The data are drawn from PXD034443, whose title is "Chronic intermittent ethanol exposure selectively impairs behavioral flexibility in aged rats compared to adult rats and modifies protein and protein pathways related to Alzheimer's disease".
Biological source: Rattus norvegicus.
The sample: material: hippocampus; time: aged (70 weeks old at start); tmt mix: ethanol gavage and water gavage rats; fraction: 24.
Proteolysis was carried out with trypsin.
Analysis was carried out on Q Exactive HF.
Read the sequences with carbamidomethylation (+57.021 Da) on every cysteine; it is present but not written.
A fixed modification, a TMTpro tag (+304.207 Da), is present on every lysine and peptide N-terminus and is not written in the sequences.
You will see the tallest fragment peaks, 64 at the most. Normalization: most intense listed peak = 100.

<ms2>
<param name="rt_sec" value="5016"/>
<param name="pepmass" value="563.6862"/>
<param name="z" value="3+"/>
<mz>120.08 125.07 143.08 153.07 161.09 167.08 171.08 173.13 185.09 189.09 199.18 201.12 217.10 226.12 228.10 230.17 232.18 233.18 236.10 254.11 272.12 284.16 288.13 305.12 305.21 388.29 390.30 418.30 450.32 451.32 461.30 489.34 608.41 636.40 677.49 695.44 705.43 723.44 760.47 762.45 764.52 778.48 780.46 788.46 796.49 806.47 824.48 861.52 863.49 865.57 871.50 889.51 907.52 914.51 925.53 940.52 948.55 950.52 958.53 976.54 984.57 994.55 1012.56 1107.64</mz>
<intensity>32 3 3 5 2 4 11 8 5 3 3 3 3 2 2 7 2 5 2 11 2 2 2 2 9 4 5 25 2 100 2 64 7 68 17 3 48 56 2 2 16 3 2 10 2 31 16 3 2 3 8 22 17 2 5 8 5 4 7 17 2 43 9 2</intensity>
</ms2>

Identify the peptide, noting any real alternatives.
IAFSTTSLLK
ID confidence: 99%

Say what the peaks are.
451.32 -> y1 +K | 677.49 -> y3 +LL | 764.52 -> y4 +S | 865.57 -> y5 +T | 418.30 -> b1 +I | 489.34 -> b2 +A | 636.40 -> b3 +F | 723.44 -> b4 +S | 824.48 -> b5 +T | 925.53 -> b6 +T | 1012.56 -> b7 +S | 705.43 -> b4-H2O | 806.47 -> b5-H2O | 907.52 -> b6-H2O | 994.55 -> b7-H2O | 1107.64 -> b8-H2O | 390.30 -> a1 | 608.41 -> a3 | 695.44 -> a4 | 796.49 -> a5 | 984.57 -> a7 | 161.09 -> int(ST-CO) | 171.08 -> int(ST-H2O) | 173.13 -> int(SL-CO) | 189.09 -> int(ST) | 201.12 -> int(SL) | 120.08 -> imm. F | 305.21 -> intact tag

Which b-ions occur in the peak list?
b1, b2, b3, b4, b5, b6 and b7.

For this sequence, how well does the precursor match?
Error in ppm: -0.1 (calculated m/z 563.6863).

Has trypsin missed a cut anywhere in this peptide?
No missed sites.